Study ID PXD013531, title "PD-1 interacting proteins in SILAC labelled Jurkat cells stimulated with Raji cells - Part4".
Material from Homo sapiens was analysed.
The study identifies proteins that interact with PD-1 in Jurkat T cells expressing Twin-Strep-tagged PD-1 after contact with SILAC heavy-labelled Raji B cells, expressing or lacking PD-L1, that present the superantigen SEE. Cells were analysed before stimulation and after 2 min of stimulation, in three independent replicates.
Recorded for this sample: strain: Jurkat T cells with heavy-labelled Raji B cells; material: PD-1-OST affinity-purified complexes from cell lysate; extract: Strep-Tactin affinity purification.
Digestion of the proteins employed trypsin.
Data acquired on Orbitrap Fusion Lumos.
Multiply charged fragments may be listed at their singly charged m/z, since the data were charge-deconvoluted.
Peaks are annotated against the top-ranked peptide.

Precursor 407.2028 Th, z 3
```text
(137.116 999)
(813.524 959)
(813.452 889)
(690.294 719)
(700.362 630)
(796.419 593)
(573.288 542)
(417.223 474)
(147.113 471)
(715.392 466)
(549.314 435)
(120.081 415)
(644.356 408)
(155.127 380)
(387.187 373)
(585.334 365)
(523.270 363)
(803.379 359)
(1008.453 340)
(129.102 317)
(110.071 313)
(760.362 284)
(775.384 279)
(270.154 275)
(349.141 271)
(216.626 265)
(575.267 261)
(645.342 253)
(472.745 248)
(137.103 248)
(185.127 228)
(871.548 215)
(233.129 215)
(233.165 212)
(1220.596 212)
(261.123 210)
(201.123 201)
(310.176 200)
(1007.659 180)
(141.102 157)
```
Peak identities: 110.071 imm. H | 120.081 imm. F | 137.116 y1-H2O | 155.127 y1 | 270.154 y2 | 417.223 y3 | 575.267 b5 | 690.294 b6 | 760.362 y6 | 775.384 a7 | 803.379 b7 | 1008.453 y8-H2O
Potential peptides:
#1 GK[Label:13C(6)15N(2)]EHDDIFDK[Label:13C(6)15N(2)] (confidence 99%)
Mods: a heavy SILAC label on K2 and a heavy SILAC label on K10; Calculated monoisotopic mass: 1218.5852 Da; Error: +1.2 ppm; Explained intensity: 33%; Backbone bonds with an ion: 6 of 9; Protein: Dynamin-like GTPase OPA1, mitochondrial (OPA1, O60313); Position in protein: 690-699; Protein's organism: Homo sapiens; Observed mass: 1218.587 Da; Residues whose order the peaks leave open: G1-H4